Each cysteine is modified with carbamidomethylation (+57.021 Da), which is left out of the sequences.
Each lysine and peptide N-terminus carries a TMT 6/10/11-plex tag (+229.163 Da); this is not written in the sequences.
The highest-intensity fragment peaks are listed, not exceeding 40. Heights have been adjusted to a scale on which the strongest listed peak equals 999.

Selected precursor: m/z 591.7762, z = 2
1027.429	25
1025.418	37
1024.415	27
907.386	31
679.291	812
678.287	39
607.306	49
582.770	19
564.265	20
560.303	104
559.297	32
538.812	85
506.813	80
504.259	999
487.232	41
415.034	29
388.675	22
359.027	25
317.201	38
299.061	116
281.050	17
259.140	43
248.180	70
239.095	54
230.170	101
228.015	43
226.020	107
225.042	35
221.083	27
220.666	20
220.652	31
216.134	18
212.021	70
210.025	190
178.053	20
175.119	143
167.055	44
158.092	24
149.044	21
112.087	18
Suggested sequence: SSCDPMTR [99%]
Modifications: only the fixed ones
Elemental formula: C43[13C]4H80N13[15N]O17S2
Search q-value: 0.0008
Precursor neutral mass: 1181.538 Da
Order taken from the database: S2-C3, P5-M6
Peak labels:
R-NH3 immonium: 112.087
y1-NH3: 158.092
y1: 175.119
cleaved tag: 230.170
y2-NH3: 259.140
b1: 317.201
y4-NH3: 487.232
y4: 504.259
b3: 564.265
prec-H2O 2+: 582.770
b4: 679.291
b6: 907.386

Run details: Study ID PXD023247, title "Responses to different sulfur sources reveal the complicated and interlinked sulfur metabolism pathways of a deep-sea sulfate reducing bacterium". Material from Oceanidesulfovibrio marinus was analysed. Sample details: run type: fraction series; strain: CS1; material: cells. Cleavage enzyme: trypsin. Fragmentation by HCD; spectra measured on Q Exactive Plus.